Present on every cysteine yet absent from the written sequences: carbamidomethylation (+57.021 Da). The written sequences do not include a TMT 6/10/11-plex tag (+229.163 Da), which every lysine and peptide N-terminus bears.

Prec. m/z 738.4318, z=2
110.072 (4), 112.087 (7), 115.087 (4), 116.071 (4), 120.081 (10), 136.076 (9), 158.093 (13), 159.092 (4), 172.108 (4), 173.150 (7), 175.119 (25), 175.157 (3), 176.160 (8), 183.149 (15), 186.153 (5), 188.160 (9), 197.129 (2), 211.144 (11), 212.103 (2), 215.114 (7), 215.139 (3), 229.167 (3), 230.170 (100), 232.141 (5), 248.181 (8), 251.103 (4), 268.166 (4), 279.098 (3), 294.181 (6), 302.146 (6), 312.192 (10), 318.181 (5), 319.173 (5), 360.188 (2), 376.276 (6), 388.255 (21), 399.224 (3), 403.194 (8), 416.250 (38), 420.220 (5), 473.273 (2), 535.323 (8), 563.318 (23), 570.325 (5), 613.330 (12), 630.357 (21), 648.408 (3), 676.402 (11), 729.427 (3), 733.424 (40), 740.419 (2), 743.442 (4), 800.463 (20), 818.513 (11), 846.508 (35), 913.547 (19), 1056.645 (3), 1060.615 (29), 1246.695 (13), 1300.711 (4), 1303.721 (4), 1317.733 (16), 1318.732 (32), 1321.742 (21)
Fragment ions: imm R-NH3 = 112.087 | imm F = 120.081 | y1-NH3+ = 158.093 | imm W = 159.092 | y1+ = 175.119 | int LP-CO = 183.149 | int IT-H2O = 197.129 | int LP = 211.144 | y2-NH3+ = 215.114 | int IT = 215.139 | tag ion = 230.170 | y2+ = 232.141 | int GLP = 268.166 | int PIT-H2O = 294.181 | y3-NH3+ = 302.146 | int PIT = 312.192 | int FLG = 318.181 | y3+ = 319.173 | a1+ = 388.255 | int PITS = 399.224 | y4-NH3+ = 403.194 | b1+ = 416.250 | y4+ = 420.220 | a2+ = 535.323 | b2+ = 563.318 | y6-NH3+ = 613.330 | y6+ = 630.357 | a3+ = 648.408 | b3+ = 676.402 | prec-H2O++ = 729.427 | b4+ = 733.424 | y7+ = 743.442 | y8+ = 800.463 | a5+ = 818.513 | b5+ = 846.508 | y9+ = 913.547 | b7+ = 1056.645 | y10+ = 1060.615
Putative IDs:
  WFLGLPITSGR 99%
PTMs: only the fixed ones
Monoisotopic mass: 1474.8499 Da
Mass error: -0.6 ppm
Intensity explained: 75%
Backbone bonds with an ion: 9 of 10
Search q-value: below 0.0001

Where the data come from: The biological material was derived from Synechococcus elongatus PCC 7942 = FACHB-805. Experimental condition: strain: PCC 7942. Digested with trypsin. Acquisition was done on Q Exactive HF.